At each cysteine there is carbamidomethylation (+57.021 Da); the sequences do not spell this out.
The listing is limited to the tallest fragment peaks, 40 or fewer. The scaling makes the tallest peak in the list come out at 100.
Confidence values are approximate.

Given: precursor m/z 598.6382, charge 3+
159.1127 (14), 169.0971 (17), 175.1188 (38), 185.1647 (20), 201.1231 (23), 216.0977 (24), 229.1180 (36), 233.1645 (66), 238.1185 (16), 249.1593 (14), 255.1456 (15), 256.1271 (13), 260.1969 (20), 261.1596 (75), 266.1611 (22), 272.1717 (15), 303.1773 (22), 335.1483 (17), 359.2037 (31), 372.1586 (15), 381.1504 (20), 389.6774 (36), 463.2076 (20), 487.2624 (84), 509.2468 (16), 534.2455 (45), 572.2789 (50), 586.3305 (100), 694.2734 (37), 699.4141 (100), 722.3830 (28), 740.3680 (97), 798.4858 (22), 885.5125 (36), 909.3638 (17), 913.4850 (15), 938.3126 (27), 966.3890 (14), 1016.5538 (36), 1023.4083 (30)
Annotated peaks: [(175.1188, "y1 +R"), (272.1717, "y2 +P"), (359.2037, "y3 +S"), (487.2624, "y4 +Q"), (586.3305, "y5 +V"), (699.4141, "y6 +L"), (798.4858, "y7 +V"), (885.5125, "y8 +S"), (1016.5538, "y9 +M"), (381.1504, "b3 +NEH"), (509.2468, "b4 +K"), (389.6774, "b7++ +PGN(+0.98)"), (255.1456, "y2-NH3"), (216.0977, "a2"), (266.1611, "internal HK")]
Peptide call: NEHKPGN(+0.98)MSVLVQSPR - 95%
Modifications: deamidation on N7; Theoretical neutral mass: 1792.8890 Da; Intensity explained: 44%; Protein: Crotonyl-CoA reductase (ccrA, Q5LXF6); Residues: 399-414; Taxon: Ruegeria pomeroyi; Neutral mass: 1792.893 Da; Order taken from the database: N1-H3, P5-N7

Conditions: Organisms in this study: Alteromonas macleodii and Ruegeria pomeroyi DSS-3. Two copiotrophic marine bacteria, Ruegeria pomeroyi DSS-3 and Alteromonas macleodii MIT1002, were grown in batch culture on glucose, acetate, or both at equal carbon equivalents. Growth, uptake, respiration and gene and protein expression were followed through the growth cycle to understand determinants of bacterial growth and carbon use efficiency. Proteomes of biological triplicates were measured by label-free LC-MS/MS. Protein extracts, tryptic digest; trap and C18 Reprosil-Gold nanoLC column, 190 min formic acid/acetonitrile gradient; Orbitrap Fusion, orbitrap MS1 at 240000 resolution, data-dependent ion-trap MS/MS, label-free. Experimental condition: strain: DSS-3; material: cells; medium: acetate. Protease for the digest: trypsin. Source instrument: Orbitrap Fusion.